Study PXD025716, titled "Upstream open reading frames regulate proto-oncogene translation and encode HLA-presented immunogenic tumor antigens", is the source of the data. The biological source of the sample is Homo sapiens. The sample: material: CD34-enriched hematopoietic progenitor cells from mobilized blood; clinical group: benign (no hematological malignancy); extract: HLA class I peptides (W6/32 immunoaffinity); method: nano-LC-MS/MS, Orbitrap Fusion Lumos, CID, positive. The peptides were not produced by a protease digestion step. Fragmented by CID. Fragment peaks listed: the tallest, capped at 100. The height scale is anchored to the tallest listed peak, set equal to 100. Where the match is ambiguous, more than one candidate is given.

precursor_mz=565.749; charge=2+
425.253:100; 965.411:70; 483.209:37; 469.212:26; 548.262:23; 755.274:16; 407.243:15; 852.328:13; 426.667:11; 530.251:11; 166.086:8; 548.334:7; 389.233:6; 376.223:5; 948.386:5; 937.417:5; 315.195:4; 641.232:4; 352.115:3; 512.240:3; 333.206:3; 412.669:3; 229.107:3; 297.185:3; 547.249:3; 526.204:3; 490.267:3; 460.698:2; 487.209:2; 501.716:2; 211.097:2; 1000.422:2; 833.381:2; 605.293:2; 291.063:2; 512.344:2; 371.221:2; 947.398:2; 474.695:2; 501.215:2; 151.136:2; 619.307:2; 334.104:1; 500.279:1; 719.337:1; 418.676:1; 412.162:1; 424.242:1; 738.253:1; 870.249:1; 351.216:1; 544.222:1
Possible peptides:
- [Gln->pyro-Glu]-QWNNDNPLF | very high
Mods: cyclisation to pyroglutamate on the N-terminus; Explained intensity: 32%; Bond coverage: 7 of 8; From protein: Integrin beta-2 (ITGB2, P05107); Organism: Homo sapiens; Observed mass: 1129.483 Da
Peaks accounted for: 166.086 = y1; 376.223 = y3; 490.267 = y4; 605.293 = y5; 719.337 = y6; 833.381 = y7; 412.162 = b3; 526.204 = b4; 641.232 = b5; 755.274 = b6; 852.328 = b7; 965.411 = b8; 738.253 = b6-NH3; 947.398 = b8-H2O; 948.386 = b8-NH3; 937.417 = a8